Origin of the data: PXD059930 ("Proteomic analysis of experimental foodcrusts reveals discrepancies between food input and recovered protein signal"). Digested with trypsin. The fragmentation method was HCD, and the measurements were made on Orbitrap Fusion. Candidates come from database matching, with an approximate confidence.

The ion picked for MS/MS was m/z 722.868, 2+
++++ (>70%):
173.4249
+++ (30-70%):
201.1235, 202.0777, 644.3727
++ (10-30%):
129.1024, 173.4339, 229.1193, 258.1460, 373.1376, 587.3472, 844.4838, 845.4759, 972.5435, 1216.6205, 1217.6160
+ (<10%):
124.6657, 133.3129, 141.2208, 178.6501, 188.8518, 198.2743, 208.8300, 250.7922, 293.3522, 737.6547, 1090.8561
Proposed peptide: VEDEQSLGAQLQK
Confidence: 0.90
Close rivals: n/a
Calculated monoisotopic mass: 1443.7205 Da
Bonds covered: 5 of 12
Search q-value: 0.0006
Precursor neutral mass: 1443.721 Da
Order taken from the database: V1-E2, D3-E4, S6-L7, A9-K13
Peak annotations:
201.1235  a(2)+
644.3727  y(6)+
844.4838  y(8)+
229.1193  b(2)+
1216.6205  y(11)+
972.5435  y(9)+
587.3472  y(5)+
258.1460  y(2)-NH3+
373.1376  internal-DEQ
129.1024  y(1)-H2O+